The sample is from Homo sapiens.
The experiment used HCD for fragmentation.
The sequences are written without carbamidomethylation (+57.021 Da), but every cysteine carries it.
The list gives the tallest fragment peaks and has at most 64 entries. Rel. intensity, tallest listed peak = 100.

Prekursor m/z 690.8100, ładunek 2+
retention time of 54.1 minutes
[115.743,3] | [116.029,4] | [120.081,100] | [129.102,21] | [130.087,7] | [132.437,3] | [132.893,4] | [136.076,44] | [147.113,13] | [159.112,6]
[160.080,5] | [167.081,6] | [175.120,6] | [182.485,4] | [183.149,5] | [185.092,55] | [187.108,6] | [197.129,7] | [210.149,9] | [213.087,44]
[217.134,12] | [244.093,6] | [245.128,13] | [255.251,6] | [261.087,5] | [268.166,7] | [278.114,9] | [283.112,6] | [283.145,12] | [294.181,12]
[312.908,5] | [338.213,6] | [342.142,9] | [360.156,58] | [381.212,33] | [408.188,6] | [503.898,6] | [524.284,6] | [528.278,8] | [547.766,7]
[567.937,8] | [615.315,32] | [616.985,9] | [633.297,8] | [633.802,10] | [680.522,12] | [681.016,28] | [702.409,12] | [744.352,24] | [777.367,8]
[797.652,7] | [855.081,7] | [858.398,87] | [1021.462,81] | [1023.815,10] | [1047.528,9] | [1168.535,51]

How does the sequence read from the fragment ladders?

At charge 2+, a precursor m/z of 690.8100 gives a neutral mass of 1379.605 Da.

The y-ion series, read from the C-terminus, with a start of 19.018 (water plus a proton):
y1 147.113: +128.095 = K
y2 294.181: +147.068 = F
y3 381.212: +87.031 = S
y4 528.278: +147.066 = F
y5 615.315: +87.037 = S
y6 744.352: +129.037 = E
y7 858.398: +114.046 = N
y8 1021.462: +163.064 = Y
y9 1168.535: +147.073 = F
From the end of the y ladder to the whole peptide (MH+): 212.08 = possibly D + P

The b ladder begins at 1.007 (a proton) and is read from the N-terminus:
b2 213.087: +212.080 = possibly D + P
b3 360.156: +147.069 = F

Reading, N- to C-terminus: <gap 212.080>FYNESFSFK (unresolved stretches are given as masses).

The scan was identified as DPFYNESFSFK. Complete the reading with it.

212.080: DP, 212.080 by calculation
Calculated mass 1379.603 Da; observed 1379.605 Da.

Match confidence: 99%
Labelled peaks: y_1 at 147.113; y_2 at 294.181; y_3 at 381.212; y_4 at 528.278; y_5 at 615.315; y_6 at 744.352; y_7 at 858.398; y_8 at 1021.462; y_9 at 1168.535; y_10^2+ at 633.297; b_2 at 213.087; b_3 at 360.156; y_1-H2O at 129.102; y_1-NH3 at 130.087; b_3-H2O at 342.142; a_2 at 185.092; internal PF-CO at 217.134; internal NE at 244.093; internal PF at 245.128; internal YN at 278.114; F immonium at 120.081; Y immonium at 136.076; y_10^2+ M+1 at 633.802